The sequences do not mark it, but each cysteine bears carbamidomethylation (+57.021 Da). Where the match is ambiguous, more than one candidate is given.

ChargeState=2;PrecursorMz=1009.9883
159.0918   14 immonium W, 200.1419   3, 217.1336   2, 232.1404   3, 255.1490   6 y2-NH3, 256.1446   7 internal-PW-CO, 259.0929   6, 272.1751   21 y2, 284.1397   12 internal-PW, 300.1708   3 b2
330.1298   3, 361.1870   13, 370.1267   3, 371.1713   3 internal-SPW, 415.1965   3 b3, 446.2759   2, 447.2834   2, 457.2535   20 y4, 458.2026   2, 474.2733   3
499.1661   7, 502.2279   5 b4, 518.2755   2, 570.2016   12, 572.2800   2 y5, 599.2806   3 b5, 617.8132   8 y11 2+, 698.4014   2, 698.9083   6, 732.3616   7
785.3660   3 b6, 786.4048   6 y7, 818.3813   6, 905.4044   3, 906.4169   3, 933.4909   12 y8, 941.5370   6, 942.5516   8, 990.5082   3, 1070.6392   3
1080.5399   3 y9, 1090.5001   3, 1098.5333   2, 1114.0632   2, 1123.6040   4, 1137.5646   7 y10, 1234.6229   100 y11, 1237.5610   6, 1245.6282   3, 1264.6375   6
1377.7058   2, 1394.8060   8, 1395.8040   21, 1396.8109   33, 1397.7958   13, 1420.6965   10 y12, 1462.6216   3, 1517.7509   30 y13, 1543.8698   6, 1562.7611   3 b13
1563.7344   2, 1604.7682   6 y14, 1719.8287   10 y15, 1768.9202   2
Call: WLDSPWPGFFTLDGQPR
Confidence: 0.99
PTMs: none
Protein match: 2-oxoglutarate dehydrogenase complex component E1 (OGDH, Q02218)
Location: 584-600
Protein's organism: Homo sapiens
Observed mass: 2017.962 Da

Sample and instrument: The sample under study is from Homo sapiens. Experimental condition: run type: fraction series; strain: Hep3B; material: cells; health: hepatocellular carcinoma; method: Q Exactive, data-dependent LC-MS/MS; fraction: fraction 19. Fragmentation used: HCD.